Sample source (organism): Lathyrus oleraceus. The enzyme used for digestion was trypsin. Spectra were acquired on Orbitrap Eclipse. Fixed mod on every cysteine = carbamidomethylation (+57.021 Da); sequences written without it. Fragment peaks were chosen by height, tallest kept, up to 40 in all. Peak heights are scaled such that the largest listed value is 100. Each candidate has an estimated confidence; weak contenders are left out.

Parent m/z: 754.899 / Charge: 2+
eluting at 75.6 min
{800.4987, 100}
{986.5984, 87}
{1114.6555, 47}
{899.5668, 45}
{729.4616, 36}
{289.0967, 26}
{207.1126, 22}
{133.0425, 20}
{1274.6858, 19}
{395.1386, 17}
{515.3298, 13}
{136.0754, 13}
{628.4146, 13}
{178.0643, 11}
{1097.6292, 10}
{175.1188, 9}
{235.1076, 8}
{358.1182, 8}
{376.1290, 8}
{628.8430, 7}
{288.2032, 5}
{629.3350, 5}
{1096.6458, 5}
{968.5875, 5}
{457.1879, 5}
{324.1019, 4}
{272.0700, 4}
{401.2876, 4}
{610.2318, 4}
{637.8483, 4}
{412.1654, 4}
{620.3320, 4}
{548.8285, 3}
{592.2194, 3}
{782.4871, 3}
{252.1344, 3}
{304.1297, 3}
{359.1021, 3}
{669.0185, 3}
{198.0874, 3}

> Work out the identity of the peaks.
175.1188 = y1+, 288.2032 = y2+, 401.2876 = y3+, 515.3298 = y4+, 628.4146 = y5+, 729.4616 = y6+, 800.4987 = y7+, 899.5668 = y8+, 986.5984 = y9+, 1114.6555 = y10+, 1274.6858 = y11+, 637.8483 = y11++, 235.1076 = b2+, 395.1386 = b3+, 610.2318 = b5+, 782.4871 = y7-H2O+, 968.5875 = y9-H2O+, 1096.6458 = y10-H2O+, 1097.6292 = y10-NH3+, 548.8285 = y10-H2O++, 628.8430 = y11-H2O++, 629.3350 = y11-NH3++, 592.2194 = b5-H2O+, 207.1126 = a2+, 289.0967 = CQ internal, 324.1019 = YC internal, 358.1182 = CQS-H2O internal, 376.1290 = CQS internal, 133.0425 = C(cam) immonium, 136.0754 = Y immonium

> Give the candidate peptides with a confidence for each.
AYCQSVATLNLLR [0.99]

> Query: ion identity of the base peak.
The peak at m/z 800.4987 is the ion y7+, which here means the last 7 residues (ATLNLLR), charge 1+.

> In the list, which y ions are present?
y1, y2, y3, y4, y5, y6, y7, y8, y9, y10 and y11.